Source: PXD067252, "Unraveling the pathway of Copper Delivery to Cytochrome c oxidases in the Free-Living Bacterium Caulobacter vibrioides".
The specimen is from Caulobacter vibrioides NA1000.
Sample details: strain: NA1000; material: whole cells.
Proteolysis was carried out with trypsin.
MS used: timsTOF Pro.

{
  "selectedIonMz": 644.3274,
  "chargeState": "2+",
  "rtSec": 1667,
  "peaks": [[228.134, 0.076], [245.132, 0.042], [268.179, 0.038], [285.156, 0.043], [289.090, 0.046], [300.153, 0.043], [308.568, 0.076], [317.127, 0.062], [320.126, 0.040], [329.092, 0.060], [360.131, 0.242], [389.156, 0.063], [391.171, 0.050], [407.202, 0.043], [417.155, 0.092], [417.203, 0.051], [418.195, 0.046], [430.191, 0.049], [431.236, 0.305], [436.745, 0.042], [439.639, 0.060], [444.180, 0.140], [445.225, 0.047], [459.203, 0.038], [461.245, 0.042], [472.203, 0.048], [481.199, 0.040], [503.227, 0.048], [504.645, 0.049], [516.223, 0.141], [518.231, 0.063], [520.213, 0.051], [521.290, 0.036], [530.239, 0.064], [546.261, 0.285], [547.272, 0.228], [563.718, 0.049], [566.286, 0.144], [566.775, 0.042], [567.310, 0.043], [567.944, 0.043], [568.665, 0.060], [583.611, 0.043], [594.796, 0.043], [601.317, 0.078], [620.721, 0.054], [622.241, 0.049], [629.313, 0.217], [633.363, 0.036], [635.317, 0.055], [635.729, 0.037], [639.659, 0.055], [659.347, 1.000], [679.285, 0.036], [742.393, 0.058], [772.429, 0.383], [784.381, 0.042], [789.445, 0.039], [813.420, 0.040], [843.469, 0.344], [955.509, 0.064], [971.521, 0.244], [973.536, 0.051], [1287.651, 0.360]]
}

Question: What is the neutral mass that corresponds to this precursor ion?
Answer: Mass (neutral) 1286.640 Da, computed as (m/z − 1.00728) × 2.

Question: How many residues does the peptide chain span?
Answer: 13 residues.

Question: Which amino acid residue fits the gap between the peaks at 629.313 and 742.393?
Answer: Taking the difference yields 113.080, in agreement with leucine or isoleucine (L/I), residue mass 113.084.

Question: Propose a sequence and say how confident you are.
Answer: VGC[Carbamidomethyl]GAAILDAQGR
Certainty: 0.99
Other contenders: none in contention

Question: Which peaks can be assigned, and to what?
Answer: 300.15 internal LDA | 317.13 b3 | 360.13 internal C[Carbamidomethyl]GAA | 431.24 y4 | 516.22 b6 | 546.26 y5 | 566.29 y11^2+ | 594.80 y12^2+ | 601.32 a7 | 629.31 b7 | 635.32 precursor-H2O^2+ | 659.35 y6 | 742.39 b8 | 772.43 y7 | 843.47 y8 | 971.52 y10 | 1287.65 precursor

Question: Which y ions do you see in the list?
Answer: y4, y5, y6, y7, y8, y10, y11 and y12.

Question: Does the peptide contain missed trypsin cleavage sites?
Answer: No missed sites.

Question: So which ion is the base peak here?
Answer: The peak at m/z 659.347 is the ion y6, which here means the last 6 residues (LDAQGR), charge 1+.